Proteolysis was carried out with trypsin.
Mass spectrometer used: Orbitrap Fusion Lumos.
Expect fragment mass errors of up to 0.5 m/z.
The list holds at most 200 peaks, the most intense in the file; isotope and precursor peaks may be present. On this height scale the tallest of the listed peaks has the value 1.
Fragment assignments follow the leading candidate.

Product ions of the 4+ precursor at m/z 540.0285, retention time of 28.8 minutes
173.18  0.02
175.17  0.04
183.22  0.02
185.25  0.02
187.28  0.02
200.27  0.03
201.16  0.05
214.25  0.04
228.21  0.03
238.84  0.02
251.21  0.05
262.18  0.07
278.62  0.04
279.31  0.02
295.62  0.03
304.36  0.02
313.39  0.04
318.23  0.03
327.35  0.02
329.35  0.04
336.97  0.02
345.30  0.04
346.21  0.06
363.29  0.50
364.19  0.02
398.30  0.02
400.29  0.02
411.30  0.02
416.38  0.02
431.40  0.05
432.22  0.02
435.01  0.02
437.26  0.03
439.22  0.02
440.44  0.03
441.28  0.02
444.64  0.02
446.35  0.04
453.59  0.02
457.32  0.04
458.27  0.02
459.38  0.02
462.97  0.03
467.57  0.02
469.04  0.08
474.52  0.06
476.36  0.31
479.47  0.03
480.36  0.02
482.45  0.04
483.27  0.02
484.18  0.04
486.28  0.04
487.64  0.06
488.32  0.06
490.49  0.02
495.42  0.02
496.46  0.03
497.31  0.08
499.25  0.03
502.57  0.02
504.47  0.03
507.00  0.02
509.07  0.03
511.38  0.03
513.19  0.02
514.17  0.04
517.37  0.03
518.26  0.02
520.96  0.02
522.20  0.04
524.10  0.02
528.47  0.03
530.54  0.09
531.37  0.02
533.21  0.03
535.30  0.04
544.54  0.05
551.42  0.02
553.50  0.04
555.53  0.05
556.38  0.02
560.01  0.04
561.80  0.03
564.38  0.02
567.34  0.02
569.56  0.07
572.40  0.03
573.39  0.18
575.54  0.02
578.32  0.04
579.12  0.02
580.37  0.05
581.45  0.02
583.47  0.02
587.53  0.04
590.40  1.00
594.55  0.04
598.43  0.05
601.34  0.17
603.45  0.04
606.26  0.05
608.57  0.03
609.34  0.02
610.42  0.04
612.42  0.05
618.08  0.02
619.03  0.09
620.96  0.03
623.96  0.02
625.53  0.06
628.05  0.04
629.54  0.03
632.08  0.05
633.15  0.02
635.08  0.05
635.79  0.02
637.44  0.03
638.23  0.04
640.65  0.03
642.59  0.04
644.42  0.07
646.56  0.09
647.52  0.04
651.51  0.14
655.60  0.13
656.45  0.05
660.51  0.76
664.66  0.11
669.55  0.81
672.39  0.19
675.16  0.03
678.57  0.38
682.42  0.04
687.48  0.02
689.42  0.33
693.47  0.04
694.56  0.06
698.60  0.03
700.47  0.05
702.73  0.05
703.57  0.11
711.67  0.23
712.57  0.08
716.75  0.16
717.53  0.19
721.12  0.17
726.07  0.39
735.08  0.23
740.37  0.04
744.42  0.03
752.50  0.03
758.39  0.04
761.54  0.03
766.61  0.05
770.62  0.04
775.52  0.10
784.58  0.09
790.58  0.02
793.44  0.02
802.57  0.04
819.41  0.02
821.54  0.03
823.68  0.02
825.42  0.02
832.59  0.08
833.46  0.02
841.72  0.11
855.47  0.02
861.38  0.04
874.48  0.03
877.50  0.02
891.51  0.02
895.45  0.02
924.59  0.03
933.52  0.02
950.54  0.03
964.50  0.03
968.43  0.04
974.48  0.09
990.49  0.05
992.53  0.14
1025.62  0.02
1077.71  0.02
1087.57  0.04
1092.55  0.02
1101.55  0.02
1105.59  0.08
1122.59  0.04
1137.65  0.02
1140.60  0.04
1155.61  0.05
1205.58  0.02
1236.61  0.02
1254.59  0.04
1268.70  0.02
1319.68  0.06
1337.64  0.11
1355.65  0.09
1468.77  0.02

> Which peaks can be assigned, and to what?
175.17: y1
262.18: y2
363.29: y3
476.36: y4
590.40: y5
689.42: y6
802.57: y7
201.16: b2
1140.60: b10
1254.59: b12
1355.65: b13
678.57: b13^2
1468.77: b14
735.08: b14^2
841.72: b16^2
572.40: y5-18
573.39: y5-17
672.39: y6-17
821.54: b7-18
950.54: b8-18
619.03: b12-18^2
1337.64: b13-18
669.55: b13-18^2
726.07: b14-18^2
775.52: b15-18^2
832.59: b16-18^2
784.58: b15^2 or y7-18

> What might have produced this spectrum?
EAYPHLKEGDGGTIVNITSR 0.99

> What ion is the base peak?
The ion at m/z 590.40 is y5, corresponding to the last 5 residues (NITSR), charge 1+.